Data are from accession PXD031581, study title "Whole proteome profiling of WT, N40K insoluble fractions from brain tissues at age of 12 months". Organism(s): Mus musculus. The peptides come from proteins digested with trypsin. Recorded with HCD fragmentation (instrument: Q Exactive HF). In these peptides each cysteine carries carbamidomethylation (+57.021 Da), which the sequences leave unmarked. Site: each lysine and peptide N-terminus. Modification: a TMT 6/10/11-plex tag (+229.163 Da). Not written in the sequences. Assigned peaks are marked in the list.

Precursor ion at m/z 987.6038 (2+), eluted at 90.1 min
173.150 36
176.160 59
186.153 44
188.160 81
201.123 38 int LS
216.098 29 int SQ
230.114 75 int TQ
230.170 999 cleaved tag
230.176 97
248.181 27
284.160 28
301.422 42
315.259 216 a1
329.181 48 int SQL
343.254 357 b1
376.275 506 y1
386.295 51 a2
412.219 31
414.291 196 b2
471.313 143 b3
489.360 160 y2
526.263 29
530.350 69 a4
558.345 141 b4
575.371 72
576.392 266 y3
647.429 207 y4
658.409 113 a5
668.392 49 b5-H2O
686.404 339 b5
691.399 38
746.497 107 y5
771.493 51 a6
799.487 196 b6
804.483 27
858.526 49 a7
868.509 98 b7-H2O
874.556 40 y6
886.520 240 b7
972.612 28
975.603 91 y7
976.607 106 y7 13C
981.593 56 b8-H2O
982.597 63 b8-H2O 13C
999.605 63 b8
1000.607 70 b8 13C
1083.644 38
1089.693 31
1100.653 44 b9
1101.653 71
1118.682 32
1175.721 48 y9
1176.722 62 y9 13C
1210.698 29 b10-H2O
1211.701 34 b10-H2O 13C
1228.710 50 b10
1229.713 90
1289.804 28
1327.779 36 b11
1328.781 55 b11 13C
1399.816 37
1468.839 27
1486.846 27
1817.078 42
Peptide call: LAGSQLSITQVASIK (very high, 99%)
Modified residues: only the fixed ones
Chemical formula: C82[13C]8H158N20[15N]2O26
Theoretical neutral mass: 1973.1927 Da
Explained intensity: 84%
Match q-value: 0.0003
From protein: RAS protein activator like 2 (Rasal2, E9PW37)
Neutral mass: 1973.193 Da
Stretches of unproven order: none